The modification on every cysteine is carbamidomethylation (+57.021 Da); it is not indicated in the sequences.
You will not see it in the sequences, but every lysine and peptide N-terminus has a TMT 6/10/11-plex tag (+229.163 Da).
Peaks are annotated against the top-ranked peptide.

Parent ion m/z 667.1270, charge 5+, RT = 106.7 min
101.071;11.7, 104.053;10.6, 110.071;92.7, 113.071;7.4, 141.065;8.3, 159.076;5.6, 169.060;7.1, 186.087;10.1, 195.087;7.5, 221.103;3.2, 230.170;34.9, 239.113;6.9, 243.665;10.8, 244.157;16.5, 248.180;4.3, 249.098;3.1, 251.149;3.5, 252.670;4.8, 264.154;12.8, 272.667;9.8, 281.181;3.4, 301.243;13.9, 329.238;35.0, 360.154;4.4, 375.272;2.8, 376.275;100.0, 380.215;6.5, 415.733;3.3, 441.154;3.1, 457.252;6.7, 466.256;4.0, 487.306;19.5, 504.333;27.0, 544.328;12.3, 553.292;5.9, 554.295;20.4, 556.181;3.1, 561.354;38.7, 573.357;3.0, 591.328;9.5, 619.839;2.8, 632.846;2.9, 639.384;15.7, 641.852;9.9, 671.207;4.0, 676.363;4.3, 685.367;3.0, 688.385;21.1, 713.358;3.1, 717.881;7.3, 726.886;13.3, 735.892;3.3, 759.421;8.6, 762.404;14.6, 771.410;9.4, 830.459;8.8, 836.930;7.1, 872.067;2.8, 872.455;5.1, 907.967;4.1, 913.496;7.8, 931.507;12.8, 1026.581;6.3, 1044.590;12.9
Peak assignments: 376.275 = y(1) | 504.333 = y(2) | 252.670 = y(2) 2+ | 561.354 = y(3) | 281.181 = y(3) 2+ | 329.238 = b(1) | 573.357 = b(3) | 688.385 = b(4) | 759.421 = b(5) | 830.459 = b(6) | 931.507 = b(7) | 1044.590 = b(8) | 591.328 = b(9) 2+ | 641.852 = b(10) 2+ | 685.367 = b(11) 2+ | 735.892 = b(12) 2+ | 771.410 = b(13) 2+ | 836.930 = b(14) 2+ | 872.455 = b(15) 2+ | 907.967 = b(16) 2+ | 487.306 = y(2)-NH3 | 244.157 = y(2)-NH3 2+ | 544.328 = y(3)-NH3 | 272.667 = y(3)-NH3 2+ | 913.496 = b(7)-H2O | 1026.581 = b(8)-H2O | 632.846 = b(10)-H2O 2+ | 676.363 = b(11)-H2O 2+ | 726.886 = b(12)-H2O 2+ | 762.404 = b(13)-H2O 2+ | 301.243 = a(1) | 141.065 = int. GT-H2O | 159.076 = int. GT | 186.087 = int. GQ | 195.087 = int. HG | 221.103 = int. HT-H2O | 239.113 = int. HT | 251.149 = int. LH | 360.154 = int. PFD | 441.154 = int. HGMD | 101.071 = imm Q | 104.053 = imm M | 110.071 = imm H | 230.170 = cleaved tag
Rank 1: VPFDAATLHTSTAMAAQHGMDDDGTGQK
Certainty: confident, 99%
Next best: none in contention
PTMs: only the fixed ones | Calculated mass: 3330.6015 Da | Precursor mass error: -0.9 ppm | Protein: Gelsolin (Gsn, P13020) | Species: Mus musculus | Precursor neutral mass: 3330.599 Da | Order not shown by the fragments: P2-F3, Q17-T25

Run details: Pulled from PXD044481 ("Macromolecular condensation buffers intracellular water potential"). Taxon: Mus musculus. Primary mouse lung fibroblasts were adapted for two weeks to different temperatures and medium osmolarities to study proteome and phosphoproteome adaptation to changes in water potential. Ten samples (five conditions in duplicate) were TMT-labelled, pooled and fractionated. Conditions of this sample: material: primary lung fibroblasts; tmt channels: control, hypoosmotic, hyperosmotic, low temperature, high temperature (duplicates) mixed in one run. The protease used was trypsin. Fragmentation by HCD; spectra measured on Q Exactive.